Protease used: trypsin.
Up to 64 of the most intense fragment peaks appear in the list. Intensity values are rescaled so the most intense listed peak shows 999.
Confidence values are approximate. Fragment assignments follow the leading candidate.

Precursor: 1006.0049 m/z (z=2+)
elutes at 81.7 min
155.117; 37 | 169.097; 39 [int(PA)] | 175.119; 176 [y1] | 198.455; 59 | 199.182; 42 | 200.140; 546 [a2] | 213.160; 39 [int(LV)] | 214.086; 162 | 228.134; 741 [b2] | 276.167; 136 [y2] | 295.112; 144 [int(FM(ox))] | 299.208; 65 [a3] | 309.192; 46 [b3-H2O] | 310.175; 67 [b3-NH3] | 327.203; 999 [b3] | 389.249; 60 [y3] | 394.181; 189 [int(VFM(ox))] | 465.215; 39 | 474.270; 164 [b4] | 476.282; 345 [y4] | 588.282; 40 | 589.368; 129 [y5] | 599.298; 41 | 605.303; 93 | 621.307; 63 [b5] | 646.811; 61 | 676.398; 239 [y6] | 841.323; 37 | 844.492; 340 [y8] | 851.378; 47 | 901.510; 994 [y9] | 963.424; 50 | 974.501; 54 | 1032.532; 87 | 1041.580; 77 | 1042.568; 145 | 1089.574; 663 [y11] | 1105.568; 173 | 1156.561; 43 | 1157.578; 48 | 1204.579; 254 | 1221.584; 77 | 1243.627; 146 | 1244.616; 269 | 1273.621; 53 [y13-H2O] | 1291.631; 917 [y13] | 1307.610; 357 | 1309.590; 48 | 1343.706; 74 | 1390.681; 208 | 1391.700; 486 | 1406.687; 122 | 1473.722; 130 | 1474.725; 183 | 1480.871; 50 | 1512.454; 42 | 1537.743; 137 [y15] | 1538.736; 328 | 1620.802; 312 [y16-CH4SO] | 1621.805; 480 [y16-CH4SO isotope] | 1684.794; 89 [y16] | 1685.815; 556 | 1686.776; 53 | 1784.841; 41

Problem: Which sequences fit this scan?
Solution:
  NLVFM(ox)VSDGMGPASLSLTR	0.99

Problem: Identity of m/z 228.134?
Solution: Peak m/z 228.134 -> b2: the first 2 residues (NL), charge 1+.

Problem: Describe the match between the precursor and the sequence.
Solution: m/z calculated: 1006.0030. Resulting error: +1.9 ppm.

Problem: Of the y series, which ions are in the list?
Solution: y1, y2, y3, y4, y5, y6, y8, y9, y11, y13, y15 and y16.

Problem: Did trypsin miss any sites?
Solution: None.